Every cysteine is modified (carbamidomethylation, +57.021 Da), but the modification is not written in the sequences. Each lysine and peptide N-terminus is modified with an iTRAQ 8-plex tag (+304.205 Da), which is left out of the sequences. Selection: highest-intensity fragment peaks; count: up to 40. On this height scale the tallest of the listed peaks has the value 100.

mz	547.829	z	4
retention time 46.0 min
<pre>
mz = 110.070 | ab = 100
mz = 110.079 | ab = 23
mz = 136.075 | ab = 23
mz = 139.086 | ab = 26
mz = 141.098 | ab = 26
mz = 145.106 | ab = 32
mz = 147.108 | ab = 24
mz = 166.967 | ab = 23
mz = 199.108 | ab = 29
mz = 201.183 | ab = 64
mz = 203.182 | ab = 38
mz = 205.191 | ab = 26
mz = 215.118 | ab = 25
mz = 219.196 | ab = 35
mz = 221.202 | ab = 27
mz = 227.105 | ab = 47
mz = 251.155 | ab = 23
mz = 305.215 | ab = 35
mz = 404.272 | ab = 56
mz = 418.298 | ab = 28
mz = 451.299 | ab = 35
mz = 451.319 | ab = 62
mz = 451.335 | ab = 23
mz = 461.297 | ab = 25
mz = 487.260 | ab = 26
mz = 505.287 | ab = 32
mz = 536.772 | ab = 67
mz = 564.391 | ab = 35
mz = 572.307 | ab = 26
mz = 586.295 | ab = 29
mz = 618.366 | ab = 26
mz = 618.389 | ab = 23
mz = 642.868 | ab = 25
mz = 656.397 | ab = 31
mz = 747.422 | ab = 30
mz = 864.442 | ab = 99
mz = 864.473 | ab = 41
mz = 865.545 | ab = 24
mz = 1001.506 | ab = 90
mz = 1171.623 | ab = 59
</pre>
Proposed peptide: AEMLDHAVLLQVIK
Probability: 0.99
Alternative assignments: none
Modified residues: only the fixed ones | Elemental formula: C85[13C]14H170N24[15N]2O26S | Monoisotopic mass: 2187.2911 Da | Intensity explained: 36% | Backbone bonds with an ion: 7 of 13 | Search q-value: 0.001 | From protein: Amino acid transporter transmembrane domain-containing protein (SLC38A10, A0ABI7ZSR8) | Species: Felis catus | Measured neutral mass: 2187.287 Da | Residues whose order the peaks leave open: A1-E2, M3-D5, L9-V12
Interpreted peaks: 110.070 imm H, 451.319 y1, 505.287 b2, 536.772 b7++, 564.391 y2, 864.442 b5, 1001.506 b6, 1171.623 b8

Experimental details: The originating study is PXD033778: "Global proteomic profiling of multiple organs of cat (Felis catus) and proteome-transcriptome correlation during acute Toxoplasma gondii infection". Source species: Felis catus. Sample conditions: time: 7 days post-infection. The proteins had been digested by trypsin. The mass spectrometer was TripleTOF 5600.